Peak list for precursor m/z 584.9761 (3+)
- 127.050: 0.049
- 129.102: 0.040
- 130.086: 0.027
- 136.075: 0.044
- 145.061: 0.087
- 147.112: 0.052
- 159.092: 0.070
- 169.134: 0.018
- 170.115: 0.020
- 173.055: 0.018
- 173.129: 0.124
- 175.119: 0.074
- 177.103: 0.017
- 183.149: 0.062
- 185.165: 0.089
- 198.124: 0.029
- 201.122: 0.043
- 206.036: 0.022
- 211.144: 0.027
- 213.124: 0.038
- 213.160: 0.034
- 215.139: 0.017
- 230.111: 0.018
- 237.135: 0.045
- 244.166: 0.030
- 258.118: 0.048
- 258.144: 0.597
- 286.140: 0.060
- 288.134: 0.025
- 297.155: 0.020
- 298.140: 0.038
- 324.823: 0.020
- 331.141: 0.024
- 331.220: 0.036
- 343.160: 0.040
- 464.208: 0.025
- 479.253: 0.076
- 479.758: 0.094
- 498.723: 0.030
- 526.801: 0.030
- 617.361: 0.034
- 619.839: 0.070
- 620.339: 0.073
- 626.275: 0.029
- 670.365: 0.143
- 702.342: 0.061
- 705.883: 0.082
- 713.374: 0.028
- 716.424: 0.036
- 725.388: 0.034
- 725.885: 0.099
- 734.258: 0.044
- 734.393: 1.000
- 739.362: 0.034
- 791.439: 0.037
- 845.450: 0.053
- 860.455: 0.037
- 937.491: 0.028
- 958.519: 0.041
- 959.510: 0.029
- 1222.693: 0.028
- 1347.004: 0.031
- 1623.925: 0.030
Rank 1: [+57.0215]-DLGATWVVLGHSERR, 70% or D[+57.0215]LGATWVVLGHSERR, 15%
From protein: Triosephosphate isomerase (Tpi1, P17751)
Location: 86-100
Neutral mass: 1751.906 Da
Peak labels for the leading candidate:
mz,ion
145.061,a1+
159.092,imm W
173.055,b1+
175.119,y1+
185.165,int(VL-CO)
213.160,int(VL)
230.111,int(GAT)
258.144,a2+
286.140,b2+
288.134,int(TW)
331.220,y2+
343.160,b3+
526.801,y9++
619.839,y10++
620.339,y10++ isotope
670.365,y11++
705.883,y12++
725.388,y13-H2O++
725.885,y13-NH3++
734.393,y13++

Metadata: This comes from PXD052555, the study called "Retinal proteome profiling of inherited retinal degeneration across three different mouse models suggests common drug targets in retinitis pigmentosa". The sample was sourced from Mus musculus. The sample: material: retina; genotype: wild type; health: healthy; time: postnatal day 38; setting: dark rearing to postnatal day 28, then cyclic light rearing for 9 days; sex: male. Enzyme: trypsin. The spectra come from Q Exactive, and fragmentation was by HCD.